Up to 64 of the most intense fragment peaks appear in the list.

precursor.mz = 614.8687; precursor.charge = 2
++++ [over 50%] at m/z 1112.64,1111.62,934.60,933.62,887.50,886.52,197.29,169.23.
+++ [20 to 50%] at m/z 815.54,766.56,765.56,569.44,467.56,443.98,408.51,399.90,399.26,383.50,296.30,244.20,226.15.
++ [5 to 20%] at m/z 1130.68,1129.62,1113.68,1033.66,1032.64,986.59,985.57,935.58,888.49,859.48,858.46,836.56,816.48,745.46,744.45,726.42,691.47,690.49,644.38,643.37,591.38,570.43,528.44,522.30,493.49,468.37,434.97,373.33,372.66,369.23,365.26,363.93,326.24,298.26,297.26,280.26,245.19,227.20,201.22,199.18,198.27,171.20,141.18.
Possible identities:
1) VPVPAPVPEVPK 99%
Modifications: none
Chemical formula: C59H97N13O15
Calculated mass: 1227.7227 Da
Explained intensity: 43%
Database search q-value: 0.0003
Protein: Isoform 12 of Titin (TTN, Q8WZ42-12)
Measured neutral mass: 1227.723 Da
Peak identities:
169.23 → a2
197.29 → b2
226.15 → y2-H2O
244.20 → y2
296.30 → b3
365.26 → a4
383.50 → y7^2
467.56 → y9^2
569.44 → y5
570.43 → y5 iso1
765.56 → y7
836.56 → y8
886.52 → b9
933.62 → y9
985.57 → b10
1032.64 → y10
1129.62 → y11

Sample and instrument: The sample under study is from Homo sapiens. Sample details: material: skeletal muscle biopsy; clinical group: healthy (no neuromuscular disorder); extract: whole tissue protein lysate, tryptic digest. Protease used: trypsin. The mass spectrometer used was Orbitrap Fusion Lumos, with HCD as the fragmentation method. Fragment m/z values are accurate only to about 0.5.